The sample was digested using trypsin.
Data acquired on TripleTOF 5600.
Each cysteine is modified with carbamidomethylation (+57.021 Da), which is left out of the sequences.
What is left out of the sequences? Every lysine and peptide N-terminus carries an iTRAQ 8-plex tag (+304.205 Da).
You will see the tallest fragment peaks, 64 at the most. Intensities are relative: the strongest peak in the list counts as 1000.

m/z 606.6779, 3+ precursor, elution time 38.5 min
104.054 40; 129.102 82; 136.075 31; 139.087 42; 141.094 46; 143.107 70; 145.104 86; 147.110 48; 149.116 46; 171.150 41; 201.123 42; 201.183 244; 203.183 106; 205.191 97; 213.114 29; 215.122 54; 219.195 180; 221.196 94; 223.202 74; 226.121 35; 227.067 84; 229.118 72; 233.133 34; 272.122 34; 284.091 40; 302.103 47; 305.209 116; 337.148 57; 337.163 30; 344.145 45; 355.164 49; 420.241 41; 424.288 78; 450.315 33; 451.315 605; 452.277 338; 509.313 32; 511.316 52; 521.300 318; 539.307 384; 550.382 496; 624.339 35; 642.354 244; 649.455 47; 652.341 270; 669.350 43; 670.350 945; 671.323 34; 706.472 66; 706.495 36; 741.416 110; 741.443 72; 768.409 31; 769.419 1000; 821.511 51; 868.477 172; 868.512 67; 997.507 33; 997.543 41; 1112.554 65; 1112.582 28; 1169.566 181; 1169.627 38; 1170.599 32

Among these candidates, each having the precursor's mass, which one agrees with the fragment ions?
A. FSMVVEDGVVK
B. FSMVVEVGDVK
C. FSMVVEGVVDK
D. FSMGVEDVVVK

FSMVVEDGVVK, option A. Counting the matched b and y ions gives 12 for A, 9 for B, 8 for C and 7 for D.

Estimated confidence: 99%
Matched peaks:
769.419	b(4)
670.350	b(3)
451.315	y(1)
550.382	y(2)
539.307	b(2)
452.277	b(1)
521.300	b(2)-H2O
652.341	b(3)-H2O
642.354	a(3)
1169.566	b(8)
868.477	b(5)
305.209	tag ion
424.288	a(1)
229.118	internal VE
706.472	y(4)
1112.554	b(7)
511.316	a(2)
821.511	y(5)
649.455	y(3)
344.145	internal VED
201.123	internal VE-CO
104.054	imm(M)
272.122	internal DGV